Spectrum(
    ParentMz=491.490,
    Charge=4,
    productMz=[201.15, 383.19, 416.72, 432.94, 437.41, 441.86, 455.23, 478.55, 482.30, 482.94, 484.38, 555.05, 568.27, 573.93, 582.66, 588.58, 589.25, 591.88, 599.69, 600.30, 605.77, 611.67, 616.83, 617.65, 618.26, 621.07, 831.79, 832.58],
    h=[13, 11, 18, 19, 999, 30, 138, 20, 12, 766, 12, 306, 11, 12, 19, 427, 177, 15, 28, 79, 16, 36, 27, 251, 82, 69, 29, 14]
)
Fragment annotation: y11+++ (455.23); y14++ +PSD (831.79); y14+++ (555.05); y15+++ +T (588.58); y16+++ +S (617.65)
Call: ISTPSDDKVTESVEHYR, probability 0.85 / something unlisted, probability 0.15
Matched intensity: 32%; Backbone bonds with an ion: 4 of 16; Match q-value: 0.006; Protein: glutathione transferase (SELMODRAFT_168022, D8R5F0); Organism: Selaginella moellendorffii

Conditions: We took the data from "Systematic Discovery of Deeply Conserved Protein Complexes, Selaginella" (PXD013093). Derived from Selaginella moellendorffii. Conditions of this sample: run type: fraction series; material: green tissue; extract: native protein extract, size exclusion chromatography; fraction: SEC fraction 26. The peptides come from proteins digested with trypsin. The experiment used Orbitrap Fusion Lumos as its mass spectrometer. The fragment scans are low resolution (about ±0.5 m/z).